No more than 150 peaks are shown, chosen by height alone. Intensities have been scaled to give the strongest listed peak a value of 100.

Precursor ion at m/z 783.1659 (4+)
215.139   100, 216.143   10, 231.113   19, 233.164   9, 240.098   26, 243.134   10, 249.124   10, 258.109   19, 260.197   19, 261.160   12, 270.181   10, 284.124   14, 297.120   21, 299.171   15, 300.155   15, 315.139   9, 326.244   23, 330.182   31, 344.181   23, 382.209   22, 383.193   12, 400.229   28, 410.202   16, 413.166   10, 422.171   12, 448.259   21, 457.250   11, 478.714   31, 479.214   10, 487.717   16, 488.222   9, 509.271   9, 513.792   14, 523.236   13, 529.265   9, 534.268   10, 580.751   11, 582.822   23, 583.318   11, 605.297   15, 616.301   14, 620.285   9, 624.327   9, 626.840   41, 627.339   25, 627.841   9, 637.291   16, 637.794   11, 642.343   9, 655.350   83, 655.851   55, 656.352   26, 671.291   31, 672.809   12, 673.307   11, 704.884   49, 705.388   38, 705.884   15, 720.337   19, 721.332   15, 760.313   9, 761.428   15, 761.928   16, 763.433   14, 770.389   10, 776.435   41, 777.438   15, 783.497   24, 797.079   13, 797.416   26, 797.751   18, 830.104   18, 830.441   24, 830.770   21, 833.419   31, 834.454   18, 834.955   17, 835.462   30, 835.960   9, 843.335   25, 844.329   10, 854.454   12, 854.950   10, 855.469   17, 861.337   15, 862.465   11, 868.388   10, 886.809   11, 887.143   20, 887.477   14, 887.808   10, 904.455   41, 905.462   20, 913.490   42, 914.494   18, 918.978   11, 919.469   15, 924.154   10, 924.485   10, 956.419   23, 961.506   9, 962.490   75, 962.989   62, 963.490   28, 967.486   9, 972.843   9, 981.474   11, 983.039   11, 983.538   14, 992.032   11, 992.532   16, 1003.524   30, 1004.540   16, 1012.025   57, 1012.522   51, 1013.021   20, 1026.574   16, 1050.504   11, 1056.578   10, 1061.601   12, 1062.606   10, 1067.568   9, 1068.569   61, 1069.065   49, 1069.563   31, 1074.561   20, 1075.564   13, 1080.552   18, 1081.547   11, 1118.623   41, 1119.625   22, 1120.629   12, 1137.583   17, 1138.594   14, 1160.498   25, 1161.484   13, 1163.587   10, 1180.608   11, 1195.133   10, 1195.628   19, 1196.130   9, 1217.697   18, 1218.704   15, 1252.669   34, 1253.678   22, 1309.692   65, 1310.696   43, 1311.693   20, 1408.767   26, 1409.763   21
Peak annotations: y2 (260.20), y4 (448.26), y7 (776.44), y8 (913.49), y8++ (457.25), y9 (1026.57), y9++ (513.79), y11 (1252.67), y11++ (626.84), y12 (1309.69), y12++ (655.35), y13 (1408.77), y13++ (704.88), y14++ (761.43), y17++ (992.03), y20++ (1195.13), y20+++ (797.08), y21+++ (830.10), y23+++ (886.81), b2 (215.14), b3 (344.18), b5 (529.27), b6 (642.34), int(GLV) (270.18), int(GPE) (284.12), int(QGL) (299.17), int(VGPE) (383.19), b2 M+1 (216.14), y11++ M+1 (627.34), y11++ M+2 (627.84), y12++ M+1 (655.85), y12++ M+2 (656.35), y13++ M+1 (705.39), y13++ M+2 (705.88), y14++ M+1 (761.93), y7 M+1 (777.44), y20+++ M+1 (797.42), y20+++ M+2 (797.75), y21+++ M+1 (830.44), y21+++ M+2 (830.77), y23+++ M+1 (887.14), y23+++ M+2 (887.48), y23+++ M+3 (887.81), y8 M+1 (914.49), y17++ M+1 (992.53), y20++ M+1 (1195.63), y20++ M+2 (1196.13), y11 M+1 (1253.68), y12 M+1 (1310.70), y12 M+2 (1311.69), y13 M+1 (1409.76)
Candidate: TLEQGLVYDKWQFLVGPELHSQIGMLK (99%)
Modified residues: none
Formula: C145H225N35O40S
Explained intensity: 40%
Bonds covered: 16 of 26
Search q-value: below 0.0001
Source protein: TPR domain protein (MXAN_3736, Q1D602)
Organism: Myxococcus xanthus
Measured neutral mass: 3128.634 Da
Order taken from the database: T1-L2, Y8-K10, W11-F13, P17-E18, S21-I23, G24-M25, L26-K27

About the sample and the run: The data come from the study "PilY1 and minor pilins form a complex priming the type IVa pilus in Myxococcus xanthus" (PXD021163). Source species: Myxococcus xanthus DK 1622. Recorded for this sample: strain: DK1622 derivative. Enzyme used for proteolysis: trypsin. Note that the instrument was Q Exactive.